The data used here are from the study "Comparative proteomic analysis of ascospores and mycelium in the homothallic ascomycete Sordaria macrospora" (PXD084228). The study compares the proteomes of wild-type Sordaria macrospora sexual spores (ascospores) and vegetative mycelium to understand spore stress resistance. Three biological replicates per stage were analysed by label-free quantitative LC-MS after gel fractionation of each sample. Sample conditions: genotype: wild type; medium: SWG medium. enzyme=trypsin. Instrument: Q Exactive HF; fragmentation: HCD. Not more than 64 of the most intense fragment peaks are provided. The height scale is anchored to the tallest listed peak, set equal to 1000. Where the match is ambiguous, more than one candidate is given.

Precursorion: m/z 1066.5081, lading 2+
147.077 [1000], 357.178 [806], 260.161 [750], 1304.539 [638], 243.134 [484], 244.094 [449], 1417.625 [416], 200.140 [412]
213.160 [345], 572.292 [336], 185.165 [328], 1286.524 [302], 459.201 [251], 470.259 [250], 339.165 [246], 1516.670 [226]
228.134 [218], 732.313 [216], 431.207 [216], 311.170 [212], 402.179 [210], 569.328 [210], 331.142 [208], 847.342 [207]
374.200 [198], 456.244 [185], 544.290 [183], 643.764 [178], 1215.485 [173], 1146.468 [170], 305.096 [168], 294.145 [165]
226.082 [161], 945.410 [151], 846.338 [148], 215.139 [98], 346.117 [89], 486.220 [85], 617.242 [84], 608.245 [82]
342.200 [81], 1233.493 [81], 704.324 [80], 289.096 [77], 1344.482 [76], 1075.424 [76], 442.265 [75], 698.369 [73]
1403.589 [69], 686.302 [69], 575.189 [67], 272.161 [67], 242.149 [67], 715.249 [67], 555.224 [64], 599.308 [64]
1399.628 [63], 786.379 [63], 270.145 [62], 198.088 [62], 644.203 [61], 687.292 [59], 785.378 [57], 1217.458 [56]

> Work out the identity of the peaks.
y1 +Q 147.077, y2 +L 260.161, y3 +N 374.200, b3 +IGC[+57.0215] 331.142, b4 +A 402.179, b5 +G 459.201, b6 +I 572.292, b7 +C[+57.0215] 732.313, b8 +N[+0.9840] 847.342, b12 1075.424, b13 +A 1146.468, b14 +S 1233.493, b15 +A 1304.539, b16 +I 1417.625, b17 +V 1516.670, y2-18 242.149, y2-17 243.134, y3-17 357.178, y4-17 486.220, y5-17 599.308, y6-17 698.369, b14-18 1215.485, b15-18 1286.524, b16-18 1399.628, a5 431.207, a6 544.290, a7 704.324, int. IV-28 185.165, int. NL-28 200.140, int. IV 213.160, int. EN-18 226.082, int. NL 228.134, int. EN 244.094, int. SAI 272.161, int. GC[+57.0215]A 289.096, int. VIE 342.200, int. GC[+57.0215]AG 346.117, int. VIEN 456.244, int. IENL 470.259

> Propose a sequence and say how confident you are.
IGC[+57.0215]AGIC[+57.0215]N[+0.9840]GGGGASAIVIENLQ
Estimated probability: 99%
Other possibilities: n/a

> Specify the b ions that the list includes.
b3, b4, b5, b6, b7, b8, b12, b13, b14, b15, b16 and b17.

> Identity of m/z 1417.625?
mz=1417.625; ion=b16; description=the first 16 residues (IGCAGICNGGGGASAI), charge 1+

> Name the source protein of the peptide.
acetyl-CoA C-acetyltransferase (SMACR_05789, A0A8S8ZIR3), residues 378 to 399.

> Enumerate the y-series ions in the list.
y1, y2 and y3.